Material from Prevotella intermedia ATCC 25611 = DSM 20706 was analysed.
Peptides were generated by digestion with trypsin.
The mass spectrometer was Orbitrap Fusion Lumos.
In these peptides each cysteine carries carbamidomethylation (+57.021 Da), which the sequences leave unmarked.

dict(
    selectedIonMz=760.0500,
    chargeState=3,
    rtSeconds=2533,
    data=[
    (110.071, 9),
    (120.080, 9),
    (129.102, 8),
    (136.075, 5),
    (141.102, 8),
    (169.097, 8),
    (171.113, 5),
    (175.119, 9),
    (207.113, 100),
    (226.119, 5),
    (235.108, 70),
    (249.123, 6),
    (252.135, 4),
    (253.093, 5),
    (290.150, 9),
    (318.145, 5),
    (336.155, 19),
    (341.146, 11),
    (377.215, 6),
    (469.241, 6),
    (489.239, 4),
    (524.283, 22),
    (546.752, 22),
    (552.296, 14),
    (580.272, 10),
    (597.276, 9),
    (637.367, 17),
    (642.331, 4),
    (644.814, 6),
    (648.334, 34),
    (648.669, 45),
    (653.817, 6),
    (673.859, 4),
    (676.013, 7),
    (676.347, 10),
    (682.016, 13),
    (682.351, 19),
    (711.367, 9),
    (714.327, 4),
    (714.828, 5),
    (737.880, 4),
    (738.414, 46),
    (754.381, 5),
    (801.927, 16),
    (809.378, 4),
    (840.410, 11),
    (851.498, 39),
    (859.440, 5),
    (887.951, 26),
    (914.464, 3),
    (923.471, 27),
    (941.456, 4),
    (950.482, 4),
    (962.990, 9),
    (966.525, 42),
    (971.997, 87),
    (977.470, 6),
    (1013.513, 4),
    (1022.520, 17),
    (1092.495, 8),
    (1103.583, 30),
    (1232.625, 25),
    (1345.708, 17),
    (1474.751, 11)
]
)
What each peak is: 110.07 (imm H), 120.08 (imm F), 141.10 (internal PA-CO), 169.10 (internal PA), 175.12 (y1), 207.11 (a2), 226.12 (internal PAG), 235.11 (b2), 249.12 (internal FT), 253.09 (internal HD), 318.15 (b3-H2O), 336.16 (b3), 341.15 (internal PAGD), 377.22 (y3), 469.24 (internal PAGDK), 524.28 (y4), 552.30 (y9++), 637.37 (y5), 648.33 (y17+++), 648.67 (y17+++ isotope), 682.02 (y18+++), 682.35 (y18+++ isotope), 714.33 (b13++), 714.83 (b13++ isotope), 737.88 (y12++), 738.41 (y6), 754.38 (prec-NH3+++), 801.93 (y13++), 851.50 (y7), 859.44 (y14++), 887.95 (y15++), 914.46 (y16-H2O++), 923.47 (y16++), 962.99 (y17-H2O++), 966.53 (y8), 972.00 (y17++), 1013.51 (y18-H2O++), 1022.52 (y18++), 1103.58 (y9), 1232.63 (y10), 1345.71 (y11), 1474.75 (y12)
Peptide: SFTPAGDKEIEHDITIFTTR
P(correct): 99%
Close rivals: none
PTMs: none | Intensity explained: 85% | Protein: Leucine--tRNA ligase (leuS, A0A2M8MBA4) | Location: 291-310 | Organism: Prevotella intermedia | Measured neutral mass: 2277.128 Da | Stretches of unproven order: S1-F2